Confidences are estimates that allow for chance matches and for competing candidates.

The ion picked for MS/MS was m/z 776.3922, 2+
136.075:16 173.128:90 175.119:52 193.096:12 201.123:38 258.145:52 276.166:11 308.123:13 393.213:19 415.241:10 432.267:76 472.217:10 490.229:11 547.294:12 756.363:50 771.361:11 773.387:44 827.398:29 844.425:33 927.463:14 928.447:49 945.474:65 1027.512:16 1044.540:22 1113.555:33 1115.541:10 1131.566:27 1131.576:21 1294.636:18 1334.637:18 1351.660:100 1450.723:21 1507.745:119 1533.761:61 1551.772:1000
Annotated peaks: precursor 1551.772 | y12 1351.660 | a2 173.128 | y3 432.267 | y1 175.119 | b3 258.145 | y6-NH3 756.363 | y6 773.387 | b2 201.123 | y10-H2O 1113.555 | y13 1450.723 | y10 1131.576 | y12-NH3 1334.637 | y11 1294.636 | Y immonium 136.075 | y4 547.294 | y3-NH3 415.241
Peptide candidates:
1) TVGYTVTGPEDTRR	0.99
Modifications: none | Monoisotopic mass: 1550.7689 Da | Precursor mass error: +0.6 ppm | Matched intensity: 76% | Bond coverage: 8 of 13 | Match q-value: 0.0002 | Residues the ladder does not order: T5-G8, P9-E10, T12-R13

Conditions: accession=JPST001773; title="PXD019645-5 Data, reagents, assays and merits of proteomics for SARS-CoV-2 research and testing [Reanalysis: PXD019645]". The enzyme used for digestion was trypsin. The mass spectrometer was Orbitrap Fusion Lumos.